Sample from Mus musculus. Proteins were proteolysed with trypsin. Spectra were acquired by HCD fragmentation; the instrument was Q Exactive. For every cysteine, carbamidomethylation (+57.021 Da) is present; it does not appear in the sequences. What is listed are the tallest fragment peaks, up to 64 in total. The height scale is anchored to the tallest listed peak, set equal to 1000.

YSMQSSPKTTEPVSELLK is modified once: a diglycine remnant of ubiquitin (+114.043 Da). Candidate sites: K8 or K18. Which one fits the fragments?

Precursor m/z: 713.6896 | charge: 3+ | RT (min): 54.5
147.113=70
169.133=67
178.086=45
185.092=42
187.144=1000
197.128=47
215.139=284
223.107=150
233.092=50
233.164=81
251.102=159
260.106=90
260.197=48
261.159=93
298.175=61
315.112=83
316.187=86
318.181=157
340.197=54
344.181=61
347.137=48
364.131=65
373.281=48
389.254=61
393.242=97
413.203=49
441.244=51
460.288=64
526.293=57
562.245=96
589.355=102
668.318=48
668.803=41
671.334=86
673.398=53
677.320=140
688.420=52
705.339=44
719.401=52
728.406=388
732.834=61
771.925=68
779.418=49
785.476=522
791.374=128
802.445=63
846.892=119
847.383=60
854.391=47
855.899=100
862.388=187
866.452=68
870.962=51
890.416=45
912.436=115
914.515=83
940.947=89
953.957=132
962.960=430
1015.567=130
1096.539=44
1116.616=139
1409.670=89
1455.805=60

Placement on K8 fits y3 2+ at 187.144, y7 at 785.476 and y10 at 1116.616; placement on K18 does not. The peptide is YSMQSSPK(+114.04)TTEPVSELLK; the site is K8.

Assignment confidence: 0.99
Peak annotations: 147.11 y1; 169.13 PV-CO internal; 185.09 SP internal; 187.14 y3 2+; 197.13 PV internal; 223.11 a2; 233.09 b2-H2O; 251.10 b2; 260.11 MQ internal; 260.20 y2; 340.20 PK(+114.04) internal; 347.14 SMQ internal; 364.13 b3-H2O; 373.28 y3; 393.24 y7 2+; 413.20 EPVS internal; 441.24 PK(+114.04)T internal; 589.36 y5; 671.33 PK(+114.04)TTE internal; 688.42 y6; 719.40 y12-H2O 2+; 728.41 y12 2+; 771.93 y13 2+; 785.48 y7; 870.96 y15-NH3 2+; 914.52 y8; 1015.57 y9; 1116.62 y10; 1455.81 y12